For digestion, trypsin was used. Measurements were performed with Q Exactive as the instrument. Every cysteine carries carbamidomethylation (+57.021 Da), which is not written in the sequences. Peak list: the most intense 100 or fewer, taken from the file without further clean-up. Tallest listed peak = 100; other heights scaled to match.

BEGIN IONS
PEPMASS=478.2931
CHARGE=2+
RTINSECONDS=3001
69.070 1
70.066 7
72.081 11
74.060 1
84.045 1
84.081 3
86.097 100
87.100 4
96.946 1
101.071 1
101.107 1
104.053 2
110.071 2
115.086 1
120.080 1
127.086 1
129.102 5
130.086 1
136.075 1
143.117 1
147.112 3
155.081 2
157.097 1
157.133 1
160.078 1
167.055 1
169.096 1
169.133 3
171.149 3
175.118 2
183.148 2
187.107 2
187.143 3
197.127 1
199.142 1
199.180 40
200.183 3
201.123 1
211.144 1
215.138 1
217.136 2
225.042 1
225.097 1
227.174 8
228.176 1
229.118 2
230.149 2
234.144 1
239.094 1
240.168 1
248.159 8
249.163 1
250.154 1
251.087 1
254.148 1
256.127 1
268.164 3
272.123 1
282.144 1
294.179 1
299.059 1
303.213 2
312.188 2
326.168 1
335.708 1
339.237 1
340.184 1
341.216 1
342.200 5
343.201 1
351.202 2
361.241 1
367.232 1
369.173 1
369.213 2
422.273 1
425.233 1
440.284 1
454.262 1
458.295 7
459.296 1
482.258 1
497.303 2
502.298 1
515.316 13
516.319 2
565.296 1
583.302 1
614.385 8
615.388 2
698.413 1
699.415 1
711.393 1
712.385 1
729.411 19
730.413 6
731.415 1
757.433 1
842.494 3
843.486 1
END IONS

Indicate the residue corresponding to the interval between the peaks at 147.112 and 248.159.
The gap amounts to 101.047; the matching residue is threonine (T) at residue mass 101.048.

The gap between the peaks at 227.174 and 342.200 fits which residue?
A gap of 115.026 fits aspartate (D), residue mass 115.027.

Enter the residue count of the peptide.
Residues: 9.

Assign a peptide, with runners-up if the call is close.
- LLDVGPLTK (prob. 99%)

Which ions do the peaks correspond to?
y1: 147.112
y2: 248.159
y3: 361.241
y4: 458.295
y5: 515.316
y6: 614.385
y7: 729.411
y8: 842.494
b2: 227.174
b3: 342.200
y1-H2O: 129.102
y1-NH3: 130.086
y2-H2O: 230.149
y4-H2O: 440.284
y5-H2O: 497.303
y7-H2O: 711.393
y7-NH3: 712.385
a2: 199.180
internal GP-CO: 127.086
internal GP: 155.081
internal VG: 157.097
internal PL-CO: 183.148
internal LT-CO: 187.143
internal LT-H2O: 197.127
internal LD-CO: 201.123
internal PL: 211.144
internal LT: 215.138
internal LD: 229.118
internal VGP: 254.148
internal GPL: 268.164
internal DVG: 272.123
internal PLT-H2O: 294.179
internal PLT: 312.188
internal VGPL: 367.232
internal DVGP: 369.173
internal GPLT: 369.213
P immonium: 70.066
V immonium: 72.081
T immonium: 74.060
K-NH3 immonium: 84.081
L/I immonium: 86.097
K immonium: 101.107
L/I immonium+i: 87.100
a2+i: 200.183
b2+i: 228.176
y2+i: 249.163
b3+i: 343.201
y4+i: 459.296
y5+i: 516.319
y6+i: 615.388
y7+i: 730.413
y7+2i: 731.415

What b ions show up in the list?
b2 and b3.

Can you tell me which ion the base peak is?
m/z 86.097: L/I immonium, the immonium ion of leucine or isoleucine.

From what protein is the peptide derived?
Bifunctional purine biosynthesis protein PurH (purH, A0A0K2GBZ2), residues 353 to 361.

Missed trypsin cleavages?
Zero.